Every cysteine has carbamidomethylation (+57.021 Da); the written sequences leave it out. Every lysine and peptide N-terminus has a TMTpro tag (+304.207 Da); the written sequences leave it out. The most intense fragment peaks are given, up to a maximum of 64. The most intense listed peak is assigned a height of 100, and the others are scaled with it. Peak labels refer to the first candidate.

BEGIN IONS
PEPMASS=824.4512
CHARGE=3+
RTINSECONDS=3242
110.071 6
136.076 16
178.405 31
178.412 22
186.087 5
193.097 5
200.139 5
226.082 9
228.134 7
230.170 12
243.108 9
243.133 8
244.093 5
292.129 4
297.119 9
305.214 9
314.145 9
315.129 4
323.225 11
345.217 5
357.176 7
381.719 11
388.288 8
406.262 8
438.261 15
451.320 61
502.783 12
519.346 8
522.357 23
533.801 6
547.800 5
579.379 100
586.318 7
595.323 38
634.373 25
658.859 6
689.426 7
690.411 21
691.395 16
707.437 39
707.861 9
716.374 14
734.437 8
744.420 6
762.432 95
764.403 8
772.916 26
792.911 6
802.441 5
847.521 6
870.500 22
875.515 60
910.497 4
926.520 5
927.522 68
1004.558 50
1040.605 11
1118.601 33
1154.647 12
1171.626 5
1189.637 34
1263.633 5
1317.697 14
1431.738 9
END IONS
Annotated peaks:
y1 +K 451.32
y2 +A 522.36
y3 +G 579.38
y4 +Q 707.44
y5 +Y 870.50
y6 +G 927.52
y7 +L 1040.61
y8 +N 1154.65
b1 +T 406.26
b2 +L 519.35
b3 +D 634.37
b4 +G 691.40
b5 +A 762.43
b6 +L 875.52
b7 +E 1004.56
b8 +N 1118.60
b9 +A 1189.64
b10 +Q 1317.70
b11 +N 1431.74
y4-H2O 689.43
y4-NH3 690.41
y6-NH3 910.50
b5-H2O 744.42
b9-H2O 1171.63
a5 734.44
a6 847.52
int NA 186.09
int NL-CO 200.14
int EN-H2O 226.08
int NL 228.13
int QN 243.11
int LE 243.13
int EN 244.09
int YQ 292.13
int ENA-H2O 297.12
int NAQ 314.15
int ENA 315.13
int LEN 357.18
immonium Y 136.08
cleaved tag 305.21
Assignment: TLDGALENAQNLGYQGAK
Confidence: very high
Could also be: n/a
Chemical formula: C95[13C]14H177N25[15N]4O35
Error: +0.2 ppm
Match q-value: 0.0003
Organism: Homo sapiens
Observed mass: 2470.332 Da

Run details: The specimen is from Homo sapiens. The sample: strain: HCT116; material: cell lysate; extract: soluble fraction after 48-58 °C heat gradient; multiplexed treatments: water control, O-acetyl-ADP-ribose, ADP-ribose, nicotinamide, NAD, AMP (1 mM each). The protein sample was treated with trypsin for digestion. Mass spectrometer Orbitrap Fusion Lumos, fragmentation HCD.